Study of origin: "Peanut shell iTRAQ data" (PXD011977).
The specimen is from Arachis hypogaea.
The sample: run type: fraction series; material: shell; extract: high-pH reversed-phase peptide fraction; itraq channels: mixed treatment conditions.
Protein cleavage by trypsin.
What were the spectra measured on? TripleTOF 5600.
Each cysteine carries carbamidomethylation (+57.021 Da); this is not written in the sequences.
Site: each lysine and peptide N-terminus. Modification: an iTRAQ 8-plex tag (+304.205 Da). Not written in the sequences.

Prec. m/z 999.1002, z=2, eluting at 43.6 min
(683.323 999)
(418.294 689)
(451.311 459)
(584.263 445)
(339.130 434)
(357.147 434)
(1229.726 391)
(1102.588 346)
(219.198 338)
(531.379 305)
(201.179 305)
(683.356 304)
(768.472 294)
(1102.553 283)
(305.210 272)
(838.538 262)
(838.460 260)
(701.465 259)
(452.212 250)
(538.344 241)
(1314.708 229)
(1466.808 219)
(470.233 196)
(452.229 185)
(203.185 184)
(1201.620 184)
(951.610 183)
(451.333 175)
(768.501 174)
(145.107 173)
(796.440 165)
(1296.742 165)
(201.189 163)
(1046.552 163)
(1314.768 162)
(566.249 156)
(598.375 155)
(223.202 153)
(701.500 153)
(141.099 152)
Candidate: LIGLHLYDGLFK [very strong]
PTMs: only the fixed ones
Theoretical neutral mass: 1996.1971 Da
Intensity explained: 31%
Backbone bonds with an ion: 8 of 11
Fragment annotation: 451.311 [y1], 598.375 [y2], 768.501 [y4], 1296.742 [y8], 1466.808 [y10], 418.294 [b1], 531.379 [b2], 701.500 [b4], 838.538 [b5], 951.610 [b6], 1229.726 [b8], 305.210 [tag ion]